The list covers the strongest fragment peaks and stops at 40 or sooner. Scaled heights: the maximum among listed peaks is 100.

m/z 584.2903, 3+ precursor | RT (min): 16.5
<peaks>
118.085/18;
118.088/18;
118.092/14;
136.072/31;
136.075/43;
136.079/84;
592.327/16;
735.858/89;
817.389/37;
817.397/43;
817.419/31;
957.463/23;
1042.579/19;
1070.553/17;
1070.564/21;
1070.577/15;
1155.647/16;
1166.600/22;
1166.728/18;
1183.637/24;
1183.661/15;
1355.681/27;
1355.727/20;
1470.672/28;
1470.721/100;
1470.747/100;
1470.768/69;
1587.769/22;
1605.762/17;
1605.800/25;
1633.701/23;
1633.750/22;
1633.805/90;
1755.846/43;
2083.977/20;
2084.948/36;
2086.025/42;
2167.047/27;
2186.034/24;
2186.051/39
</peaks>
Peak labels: 118.085 [y1 +V], 1070.553 [b9], 1183.637 [b10 +L], 592.327 [b10++], 1355.681 [b12 +GD], 1470.721 [b13 +D], 735.858 [b13++], 1633.750 [b14 +Y], 817.389 [b14++], 1166.600 [b10-NH3], 136.075 [immonium Y]
Top hit: IAKKTYDSYLGDDYV
Confidence: 90%
Other candidates: -
Modifications: none; Molecular formula: C80H119N17O27; Precursor error: +1.7 ppm; Bonds covered: 5 of 14; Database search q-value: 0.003; Precursor neutral mass: 1749.849 Da; Stretches of unproven order: I1-Y9, G11-D12

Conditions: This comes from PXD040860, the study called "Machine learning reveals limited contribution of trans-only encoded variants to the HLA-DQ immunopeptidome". This sample is of Homo sapiens origin. Sample details: run type: fraction series; strain: IHW09023; material: HLA-homozygous B lymphoblastoid cells; medium: RPMI with 15% fetal bovine serum and sodium pyruvate; extract: HLA-DQ-bound peptides (SPVL3 antibody affinity eluate); fraction: RP-HPLC fraction 21. Measurement was carried out with no protease digestion. Recorded on TripleTOF 5600.